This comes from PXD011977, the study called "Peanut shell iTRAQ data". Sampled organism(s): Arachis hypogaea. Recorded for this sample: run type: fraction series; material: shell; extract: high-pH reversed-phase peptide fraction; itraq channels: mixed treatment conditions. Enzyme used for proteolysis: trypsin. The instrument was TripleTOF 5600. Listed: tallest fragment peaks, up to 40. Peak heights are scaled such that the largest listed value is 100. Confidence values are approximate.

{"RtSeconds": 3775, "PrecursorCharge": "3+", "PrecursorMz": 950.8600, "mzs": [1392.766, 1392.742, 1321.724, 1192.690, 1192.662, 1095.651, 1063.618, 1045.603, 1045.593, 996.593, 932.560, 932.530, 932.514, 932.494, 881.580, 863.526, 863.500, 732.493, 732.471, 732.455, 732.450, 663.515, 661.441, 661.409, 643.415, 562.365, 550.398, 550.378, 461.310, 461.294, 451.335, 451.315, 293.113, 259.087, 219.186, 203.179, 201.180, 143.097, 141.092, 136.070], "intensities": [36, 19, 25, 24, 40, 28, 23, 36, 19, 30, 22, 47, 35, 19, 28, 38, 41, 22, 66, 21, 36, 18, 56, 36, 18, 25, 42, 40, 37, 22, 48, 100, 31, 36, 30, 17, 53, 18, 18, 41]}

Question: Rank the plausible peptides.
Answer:
  (itraq8)-GVTVAMSLEEAYEAVDSMLVK(itraq8) 99%

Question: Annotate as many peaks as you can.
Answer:
- 451.315: y1
- 461.310: b2
- 550.378: y2
- 643.415: b4-H2O
- 661.409: b4
- 732.455: b5
- 863.500: b6
- 863.526: y5-H2O
- 932.514: b7-H2O
- 996.593: y6
- 1045.603: b8-H2O
- 1063.618: b8
- 1095.651: y7
- 1192.662: b9
- 1321.724: b10
- 1392.742: b11